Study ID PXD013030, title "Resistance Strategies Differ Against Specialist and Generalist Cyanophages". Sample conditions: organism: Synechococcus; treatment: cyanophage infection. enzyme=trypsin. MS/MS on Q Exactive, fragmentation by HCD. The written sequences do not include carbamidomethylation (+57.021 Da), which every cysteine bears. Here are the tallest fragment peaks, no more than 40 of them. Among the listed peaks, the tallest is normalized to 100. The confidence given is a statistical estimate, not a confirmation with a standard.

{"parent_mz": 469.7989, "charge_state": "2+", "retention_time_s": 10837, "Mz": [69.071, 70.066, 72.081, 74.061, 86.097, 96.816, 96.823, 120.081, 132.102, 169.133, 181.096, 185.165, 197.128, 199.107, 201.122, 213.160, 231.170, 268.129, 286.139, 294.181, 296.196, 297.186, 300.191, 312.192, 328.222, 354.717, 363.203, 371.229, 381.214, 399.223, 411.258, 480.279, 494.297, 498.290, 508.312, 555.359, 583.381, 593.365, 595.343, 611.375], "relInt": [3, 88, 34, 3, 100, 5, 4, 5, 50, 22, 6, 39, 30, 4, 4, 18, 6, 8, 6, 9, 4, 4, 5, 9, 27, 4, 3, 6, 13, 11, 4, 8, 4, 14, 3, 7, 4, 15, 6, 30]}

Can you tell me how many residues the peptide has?
The peptide is 9 residues long.

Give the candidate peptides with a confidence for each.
{"VISPTLPVI": 0.99}

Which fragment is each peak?
70.066 is Imm-P; 72.081 is Imm-V; 74.061 is Imm-T; 86.097 is Imm-L/I; 132.102 is y1; 169.133 is PV-28 internal; 181.096 is PT-18 internal; 185.165 is a2; 197.128 is PV internal; 199.107 is PT internal; 201.122 is IS internal; 213.160 is b2; 231.170 is y2; 268.129 is SPT-18 internal; 286.139 is SPT internal; 294.181 is PTL-18 internal; 300.191 is b3; 312.192 is PTL internal; 328.222 is y3; 399.223 is ISPT internal; 411.258 is TLPV internal; 480.279 is b5-18; 498.290 is b5; 508.312 is PTLPV internal; 583.381 is a6; 593.365 is b6-18; 611.375 is b6

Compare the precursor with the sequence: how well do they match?
Taking 469.7997 as the calculated m/z, the error equals -1.7 ppm.

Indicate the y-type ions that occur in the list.
y1, y2 and y3.